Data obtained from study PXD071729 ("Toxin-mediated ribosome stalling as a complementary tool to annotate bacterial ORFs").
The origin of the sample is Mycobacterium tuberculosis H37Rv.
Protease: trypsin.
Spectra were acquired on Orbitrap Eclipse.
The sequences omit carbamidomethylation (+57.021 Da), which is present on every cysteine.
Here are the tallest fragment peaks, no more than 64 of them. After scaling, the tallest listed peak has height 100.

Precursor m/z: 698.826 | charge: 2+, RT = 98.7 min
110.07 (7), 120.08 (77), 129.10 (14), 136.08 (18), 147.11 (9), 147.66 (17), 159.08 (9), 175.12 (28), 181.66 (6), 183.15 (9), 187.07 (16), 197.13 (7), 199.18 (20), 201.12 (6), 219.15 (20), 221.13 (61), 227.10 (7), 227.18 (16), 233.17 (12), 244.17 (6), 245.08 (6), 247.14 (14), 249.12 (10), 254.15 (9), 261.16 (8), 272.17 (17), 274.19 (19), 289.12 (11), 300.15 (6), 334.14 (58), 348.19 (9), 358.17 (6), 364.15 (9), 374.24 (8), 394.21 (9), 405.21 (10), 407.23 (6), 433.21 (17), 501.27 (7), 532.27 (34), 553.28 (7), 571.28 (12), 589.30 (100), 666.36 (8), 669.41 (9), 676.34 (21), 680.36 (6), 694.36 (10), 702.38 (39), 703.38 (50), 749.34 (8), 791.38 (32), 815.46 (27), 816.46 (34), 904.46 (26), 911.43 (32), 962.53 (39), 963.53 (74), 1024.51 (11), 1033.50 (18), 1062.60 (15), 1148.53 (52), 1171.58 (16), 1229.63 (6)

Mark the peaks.
mz,ion
175.12,y1 +R
676.34,y5
791.38,y6 +D
904.46,y7 +L
1033.50,y8 +E
1148.53,y9 +D
249.12,b2 +TF
364.15,b3 +D
221.13,a2
120.08,imm F

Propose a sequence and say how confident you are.
TFDELDCLLDR (almost certain)
Looks chimeric with: GEFVFLIGPSGSGK (2+, m/z 697.87): y1 147.11, b2 187.07, b3 334.14, y4 348.19, b4 433.21, y6 532.27, y7 589.30, y8 702.38, y9 815.46, y10 962.53